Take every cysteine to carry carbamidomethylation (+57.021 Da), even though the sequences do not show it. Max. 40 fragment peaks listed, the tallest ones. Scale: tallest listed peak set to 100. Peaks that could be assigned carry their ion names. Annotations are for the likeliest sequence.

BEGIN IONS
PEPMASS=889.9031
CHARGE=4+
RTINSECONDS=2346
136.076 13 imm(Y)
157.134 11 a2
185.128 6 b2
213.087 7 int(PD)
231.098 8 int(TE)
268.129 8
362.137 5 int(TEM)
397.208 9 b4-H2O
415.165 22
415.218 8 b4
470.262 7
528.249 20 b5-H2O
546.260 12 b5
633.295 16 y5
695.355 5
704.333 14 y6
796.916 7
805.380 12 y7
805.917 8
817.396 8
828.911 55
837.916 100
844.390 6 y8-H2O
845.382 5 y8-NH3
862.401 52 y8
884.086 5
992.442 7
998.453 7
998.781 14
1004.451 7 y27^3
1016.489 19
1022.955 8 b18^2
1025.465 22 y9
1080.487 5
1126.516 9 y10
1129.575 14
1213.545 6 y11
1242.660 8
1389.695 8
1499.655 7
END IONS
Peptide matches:
1. ALTEMPDYQAADERPNNQPTTSTYGTANTENR: 90%
Molecular formula: C146H226N44O58S; Matched intensity: 45%; Organism: Caenorhabditis elegans; Measured neutral mass: 3555.583 Da

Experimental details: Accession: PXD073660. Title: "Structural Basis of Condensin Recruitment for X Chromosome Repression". The sample is from Caenorhabditis elegans. Sample details: treatment: BS3 cross-linking; dose: 0.5 mM BS3; extract: in-gel trypsin digest of cross-linked bands. The sample was digested using trypsin. Instrument: Orbitrap Ascend.